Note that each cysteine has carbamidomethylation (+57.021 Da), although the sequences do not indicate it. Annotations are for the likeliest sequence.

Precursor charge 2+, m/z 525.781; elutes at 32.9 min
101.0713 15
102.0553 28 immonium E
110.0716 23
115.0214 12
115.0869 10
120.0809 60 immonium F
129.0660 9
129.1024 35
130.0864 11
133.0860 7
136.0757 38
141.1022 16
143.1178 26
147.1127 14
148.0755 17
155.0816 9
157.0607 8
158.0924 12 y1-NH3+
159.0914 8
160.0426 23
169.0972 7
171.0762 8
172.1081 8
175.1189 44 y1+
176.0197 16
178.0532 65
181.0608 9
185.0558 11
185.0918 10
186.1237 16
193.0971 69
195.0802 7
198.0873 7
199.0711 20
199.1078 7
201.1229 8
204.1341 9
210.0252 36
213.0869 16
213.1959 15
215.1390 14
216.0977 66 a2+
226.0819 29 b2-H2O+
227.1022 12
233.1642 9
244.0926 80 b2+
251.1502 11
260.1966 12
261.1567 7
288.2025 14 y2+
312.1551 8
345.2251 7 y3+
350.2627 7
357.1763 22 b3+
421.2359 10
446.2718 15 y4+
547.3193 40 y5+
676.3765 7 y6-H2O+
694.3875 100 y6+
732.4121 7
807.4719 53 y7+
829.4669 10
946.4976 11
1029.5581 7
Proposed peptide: NEIFTTGLR (99%)
Monoisotopic mass: 1049.5506 Da
Backbone bonds with an ion: 7 of 8

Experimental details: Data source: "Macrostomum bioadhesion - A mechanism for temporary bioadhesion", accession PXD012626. The sample comes from Macrostomum lignano. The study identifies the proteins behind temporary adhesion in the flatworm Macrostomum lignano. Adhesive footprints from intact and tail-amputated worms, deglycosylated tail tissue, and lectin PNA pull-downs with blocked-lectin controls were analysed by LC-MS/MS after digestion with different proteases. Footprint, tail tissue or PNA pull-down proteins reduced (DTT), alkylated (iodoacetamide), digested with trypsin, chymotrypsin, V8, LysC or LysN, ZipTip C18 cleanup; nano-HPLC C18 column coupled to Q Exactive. Sample conditions: strain: DV1; material: adhesive footprints. The proteins had been digested by trypsin. Precursors were fragmented using HCD; instrument: Q Exactive.